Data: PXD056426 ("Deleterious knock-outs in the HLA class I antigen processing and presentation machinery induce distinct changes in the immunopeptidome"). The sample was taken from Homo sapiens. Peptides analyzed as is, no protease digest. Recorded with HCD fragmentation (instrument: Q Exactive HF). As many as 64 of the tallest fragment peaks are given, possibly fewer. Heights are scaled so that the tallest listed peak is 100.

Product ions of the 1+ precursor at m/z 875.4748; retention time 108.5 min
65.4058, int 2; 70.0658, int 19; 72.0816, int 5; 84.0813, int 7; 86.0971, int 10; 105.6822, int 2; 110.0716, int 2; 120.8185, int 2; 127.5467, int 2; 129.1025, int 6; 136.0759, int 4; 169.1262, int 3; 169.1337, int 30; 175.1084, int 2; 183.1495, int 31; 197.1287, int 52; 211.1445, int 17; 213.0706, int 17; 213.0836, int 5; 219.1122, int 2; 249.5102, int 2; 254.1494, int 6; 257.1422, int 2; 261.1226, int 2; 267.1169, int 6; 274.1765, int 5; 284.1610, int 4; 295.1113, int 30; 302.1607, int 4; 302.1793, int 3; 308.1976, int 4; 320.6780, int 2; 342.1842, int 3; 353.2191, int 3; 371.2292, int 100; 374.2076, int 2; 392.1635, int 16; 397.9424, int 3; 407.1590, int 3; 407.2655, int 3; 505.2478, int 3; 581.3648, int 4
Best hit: YMPIPVGV
Probability: 99%
Other possibilities: -
Modified residues: none; Calculated monoisotopic mass: 874.4623 Da; Precursor error: +6.0 ppm; Backbone bonds with an ion: 5 of 7; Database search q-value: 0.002; Protein match: 3-hydroxy-3-methylglutaryl-coenzyme A reductase (HMGCR, P04035); Protein's organism: Homo sapiens; Neutral mass: 874.468 Da; Residues the ladder does not order: Y1-M2, G7-V8
Peak annotations: y4 (371.2292); internal PV (197.1287); internal PI-CO (183.1495); b2 (295.1113); internal PV-CO (169.1337); Imm-P (70.0658); internal PI (211.1445); b3 (392.1635); Imm-L/I (86.0971); a2 (267.1169); internal PVG (254.1494); Imm-V (72.0816); y3 (274.1765); Imm-Y (136.0759); y6 (581.3648); internal PIP (308.1976); b4 (505.2478); internal MPI (342.1842); internal PIPV (407.2655); y4-H2O (353.2191); y2 (175.1084)